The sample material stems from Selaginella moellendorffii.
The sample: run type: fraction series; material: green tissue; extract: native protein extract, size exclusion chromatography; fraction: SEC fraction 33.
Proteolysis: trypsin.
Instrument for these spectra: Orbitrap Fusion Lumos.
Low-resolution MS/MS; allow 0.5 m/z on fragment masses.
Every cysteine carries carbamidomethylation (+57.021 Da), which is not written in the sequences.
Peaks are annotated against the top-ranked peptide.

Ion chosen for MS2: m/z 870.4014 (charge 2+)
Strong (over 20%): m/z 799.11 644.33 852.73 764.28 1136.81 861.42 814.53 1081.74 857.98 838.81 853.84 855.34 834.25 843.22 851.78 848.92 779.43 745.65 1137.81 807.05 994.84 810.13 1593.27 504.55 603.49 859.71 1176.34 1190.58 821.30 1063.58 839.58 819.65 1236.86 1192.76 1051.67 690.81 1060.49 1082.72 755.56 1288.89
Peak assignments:
  690.81 y12++
  819.65 y7
  861.42 prec-H2O++
  1063.58 b11
  1081.74 y9
  1082.72 y9 iso1
  1192.76 b12
Candidate sequences:
- ASDSANLDM[Oxidation]AAELLM[Oxidation]R [0.90]
PTMs: oxidation on M9 and oxidation on M15
Monoisotopic mass: 1738.7866 Da
Share of listed intensity explained: 15%